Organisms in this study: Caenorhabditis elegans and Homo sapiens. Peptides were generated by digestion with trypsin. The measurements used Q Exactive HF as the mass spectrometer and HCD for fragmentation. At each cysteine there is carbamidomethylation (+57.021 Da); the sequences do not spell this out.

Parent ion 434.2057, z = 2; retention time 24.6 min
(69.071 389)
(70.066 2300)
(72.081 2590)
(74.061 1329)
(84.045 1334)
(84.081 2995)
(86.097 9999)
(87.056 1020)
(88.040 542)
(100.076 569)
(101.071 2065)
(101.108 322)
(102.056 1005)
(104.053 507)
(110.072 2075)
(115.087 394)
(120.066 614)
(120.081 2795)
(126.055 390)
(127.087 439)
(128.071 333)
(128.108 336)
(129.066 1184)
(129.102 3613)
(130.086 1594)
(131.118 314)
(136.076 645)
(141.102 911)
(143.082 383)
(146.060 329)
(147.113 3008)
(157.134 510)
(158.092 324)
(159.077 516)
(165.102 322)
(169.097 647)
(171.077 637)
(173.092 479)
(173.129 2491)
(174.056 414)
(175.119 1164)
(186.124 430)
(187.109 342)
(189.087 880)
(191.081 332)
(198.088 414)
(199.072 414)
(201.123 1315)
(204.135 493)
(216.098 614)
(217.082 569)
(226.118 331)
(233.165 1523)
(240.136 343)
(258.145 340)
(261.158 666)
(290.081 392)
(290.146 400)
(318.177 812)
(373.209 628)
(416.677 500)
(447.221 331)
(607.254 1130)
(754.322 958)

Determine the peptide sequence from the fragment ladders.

The 2+ precursor at m/z 434.2057 corresponds to a neutral mass of 866.397 Da.

y ladder, read from the C-terminal end, beginning with water plus a proton (19.018):
y1 147.113: +128.095 = K
y3 318.177: +171.064 = a gap that may be G + N (this step gives no order)
y4 447.221: +129.044 = E
y6 754.322: +307.101 = a gap that may be C(+57.02) + F (this step gives no order)
End of the y ladder to MH+: 113.08 = L/I

From a start of one proton (1.007), the b ions read from the N-terminal end:
b2 261.158: +260.151 = a gap that may be F + L/I (this step gives no order)
b? 607.254: +346.096 = a gap that may be C(+57.02) + W (this step gives no order)
The gap from the last b ion to the whole peptide (MH+, less water) is 242.14, which corresponds to a gap that may be E + L/I, or K + N (this step gives no order)

Joining the ladders at b 261.158 and y 754.322: 147.07 = F
Joining the ladders at b 261.158 and y 447.221: 160.03 = C(+57.02)
Joining the ladders at b 607.254 and y 318.177: 57.02 = G
Joining the ladders at b 607.254 and y 147.113: 114.04 = N

Match = IFCEGNK, mass (calc.) = 866.396 Da. Note that the steps do not separate L from I.

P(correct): 99%
Annotated peaks: immonium L/I at 86.097, y1-H2O at 129.102, y1 at 147.113, immonium K-NH3 at 84.081, immonium F at 120.081, y1-NH3 at 130.086, a2 at 233.165, immonium E-H2O at 84.045, b5 at 607.254, immonium N at 87.056, immonium E at 102.056, y6 at 754.322, y3 at 318.177, b2 at 261.158, y4 at 447.221, immonium K at 101.108